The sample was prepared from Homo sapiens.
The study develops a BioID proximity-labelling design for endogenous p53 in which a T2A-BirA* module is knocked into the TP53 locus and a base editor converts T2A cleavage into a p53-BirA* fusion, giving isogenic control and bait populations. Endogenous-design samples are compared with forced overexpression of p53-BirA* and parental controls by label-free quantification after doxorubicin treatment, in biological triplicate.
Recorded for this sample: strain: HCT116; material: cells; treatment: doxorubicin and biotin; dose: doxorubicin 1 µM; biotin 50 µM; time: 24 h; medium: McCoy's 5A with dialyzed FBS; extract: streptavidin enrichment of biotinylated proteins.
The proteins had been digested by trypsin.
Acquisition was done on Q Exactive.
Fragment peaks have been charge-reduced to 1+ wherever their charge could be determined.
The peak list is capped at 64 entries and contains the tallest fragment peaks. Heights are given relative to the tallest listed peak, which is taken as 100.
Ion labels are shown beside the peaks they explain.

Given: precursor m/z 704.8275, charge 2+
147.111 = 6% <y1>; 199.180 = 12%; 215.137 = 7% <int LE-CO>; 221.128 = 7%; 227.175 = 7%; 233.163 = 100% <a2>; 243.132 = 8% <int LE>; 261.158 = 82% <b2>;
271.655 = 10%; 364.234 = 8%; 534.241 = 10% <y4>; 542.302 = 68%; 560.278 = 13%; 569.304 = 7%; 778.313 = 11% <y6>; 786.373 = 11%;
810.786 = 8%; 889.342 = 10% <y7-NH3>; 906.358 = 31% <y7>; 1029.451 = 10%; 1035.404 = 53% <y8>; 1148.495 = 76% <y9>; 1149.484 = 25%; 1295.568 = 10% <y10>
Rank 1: LFLEQEDEEEK
Certainty: 99%
Modifications: none; Elemental formula: C61H93N13O25; Precursor error: -0.1 ppm; Taxon: Homo sapiens; Observed mass: 1407.640 Da; Order not fixed by the main ion series: E6-D7